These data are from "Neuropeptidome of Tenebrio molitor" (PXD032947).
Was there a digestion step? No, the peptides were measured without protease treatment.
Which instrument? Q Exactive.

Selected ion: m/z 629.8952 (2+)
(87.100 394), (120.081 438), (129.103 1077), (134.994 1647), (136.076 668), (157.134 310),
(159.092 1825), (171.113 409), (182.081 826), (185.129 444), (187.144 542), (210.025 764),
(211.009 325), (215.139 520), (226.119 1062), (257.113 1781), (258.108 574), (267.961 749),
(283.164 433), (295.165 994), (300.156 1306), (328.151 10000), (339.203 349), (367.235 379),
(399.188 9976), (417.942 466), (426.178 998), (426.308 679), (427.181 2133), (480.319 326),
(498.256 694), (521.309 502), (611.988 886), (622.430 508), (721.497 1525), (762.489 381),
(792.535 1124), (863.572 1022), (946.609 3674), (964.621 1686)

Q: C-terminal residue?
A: The residue is tyrosine (Y).

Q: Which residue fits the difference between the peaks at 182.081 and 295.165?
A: Here the gap is 113.084, a match for leucine or isoleucine (L/I) with its residue mass of 113.084.

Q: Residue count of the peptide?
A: Residues: 12.

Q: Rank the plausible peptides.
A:
1. IAKLPVVAATIY: confident

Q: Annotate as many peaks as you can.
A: imm(Y) (136.076); a2 (157.134); y1 (182.081); b2 (185.129); y2 (295.165); PVVA internal (367.235); b4 (426.308); b6 (622.430); b7 (721.497); b8 (792.535); b9 (863.572); b10-H2O (946.609); b10 (964.621)

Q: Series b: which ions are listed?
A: b2, b4, b6, b7, b8, b9 and b10.

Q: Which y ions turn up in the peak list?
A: y1 and y2.